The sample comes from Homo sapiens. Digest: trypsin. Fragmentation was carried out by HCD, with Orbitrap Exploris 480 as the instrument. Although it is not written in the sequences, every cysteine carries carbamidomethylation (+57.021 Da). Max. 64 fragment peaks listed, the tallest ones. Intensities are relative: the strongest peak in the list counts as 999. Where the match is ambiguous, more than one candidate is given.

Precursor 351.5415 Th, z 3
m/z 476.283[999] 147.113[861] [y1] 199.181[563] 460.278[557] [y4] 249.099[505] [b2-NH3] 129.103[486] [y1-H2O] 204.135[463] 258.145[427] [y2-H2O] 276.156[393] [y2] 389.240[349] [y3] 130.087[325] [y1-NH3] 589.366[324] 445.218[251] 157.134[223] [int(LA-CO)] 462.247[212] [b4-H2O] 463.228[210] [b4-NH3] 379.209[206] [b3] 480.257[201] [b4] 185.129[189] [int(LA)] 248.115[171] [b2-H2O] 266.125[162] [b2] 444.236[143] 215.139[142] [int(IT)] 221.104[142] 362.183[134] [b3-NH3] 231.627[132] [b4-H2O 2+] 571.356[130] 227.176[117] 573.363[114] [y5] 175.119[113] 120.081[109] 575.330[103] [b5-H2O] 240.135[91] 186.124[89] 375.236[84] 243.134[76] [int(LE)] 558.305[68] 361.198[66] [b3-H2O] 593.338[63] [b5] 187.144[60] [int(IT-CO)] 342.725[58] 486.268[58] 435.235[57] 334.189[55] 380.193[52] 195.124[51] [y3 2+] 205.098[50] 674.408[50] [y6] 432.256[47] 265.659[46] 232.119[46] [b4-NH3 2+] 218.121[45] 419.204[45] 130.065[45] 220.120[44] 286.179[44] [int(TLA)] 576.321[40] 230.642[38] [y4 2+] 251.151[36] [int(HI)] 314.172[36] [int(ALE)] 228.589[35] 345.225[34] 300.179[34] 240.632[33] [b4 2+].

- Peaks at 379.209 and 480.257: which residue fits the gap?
  The two peaks differ by 101.048; this matches threonine (T), residue mass 101.048.

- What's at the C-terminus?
  Lysine [K].

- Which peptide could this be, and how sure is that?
  - QHITLALEK: high, 99%

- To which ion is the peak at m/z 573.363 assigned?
  Ion: y5. m/z: 573.363. Corresponds to the last 5 residues (LALEK), charge 1+.

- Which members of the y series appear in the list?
  y1, y2, y3, y4, y5 and y6.

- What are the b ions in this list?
  b2, b3, b4 and b5.

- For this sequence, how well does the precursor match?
  Referenced to the computed m/z of 351.5415, the error is +0.1 ppm.